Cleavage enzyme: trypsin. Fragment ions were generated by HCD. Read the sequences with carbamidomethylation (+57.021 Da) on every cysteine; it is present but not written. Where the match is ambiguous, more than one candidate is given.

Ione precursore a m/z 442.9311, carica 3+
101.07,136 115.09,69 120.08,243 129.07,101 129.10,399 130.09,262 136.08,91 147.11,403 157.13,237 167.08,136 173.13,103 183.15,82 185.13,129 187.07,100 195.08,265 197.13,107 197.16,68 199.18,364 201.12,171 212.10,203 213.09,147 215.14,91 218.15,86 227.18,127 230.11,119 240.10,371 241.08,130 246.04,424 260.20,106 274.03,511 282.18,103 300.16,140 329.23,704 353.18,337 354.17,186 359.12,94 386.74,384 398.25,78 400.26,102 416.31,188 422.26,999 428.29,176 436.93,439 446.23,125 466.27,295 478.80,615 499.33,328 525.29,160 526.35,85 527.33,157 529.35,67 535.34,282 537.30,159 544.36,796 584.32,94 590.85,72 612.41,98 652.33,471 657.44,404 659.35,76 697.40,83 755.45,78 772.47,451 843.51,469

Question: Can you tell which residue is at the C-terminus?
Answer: Lysine, symbol K.

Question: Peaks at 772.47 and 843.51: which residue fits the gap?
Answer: Difference 71.04, in line with alanine (A) (residue mass 71.04).

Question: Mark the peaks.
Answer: 101.07 [a1] | 129.10 [y1-H2O] | 130.09 [y1-NH3] | 147.11 [y1] | 157.13 [internal-LA-CO] | 185.13 [internal-LA] | 187.07 [internal-AD] | 199.18 [internal-LL-CO] | 227.18 [internal-LL] | 230.11 [a2] | 240.10 [b2-H2O] | 241.08 [b2-NH3] | 260.20 [y2] | 300.16 [internal-LAD] | 329.23 [y5²⁺] | 353.18 [b3-H2O] | 354.17 [b3-NH3] | 386.74 [y6²⁺] | 398.25 [internal-IQR] | 422.26 [y7²⁺] | 436.93 [parent-H2O³⁺] | 466.27 [b4-H2O] | 478.80 [y8²⁺] | 525.29 [b9-H2O²⁺] | 526.35 [y4-H2O] | 527.33 [y4-NH3] | 535.34 [y9²⁺] | 537.30 [b5-H2O] | 544.36 [y4] | 652.33 [b6-H2O] | 657.44 [y5] | 755.45 [y6-NH3] | 772.47 [y6] | 843.51 [y7]

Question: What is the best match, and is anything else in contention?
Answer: {"QELLADIQRLK": "99%"}

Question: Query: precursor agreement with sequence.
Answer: Computed m/z 442.9295, giving +3.6 ppm error.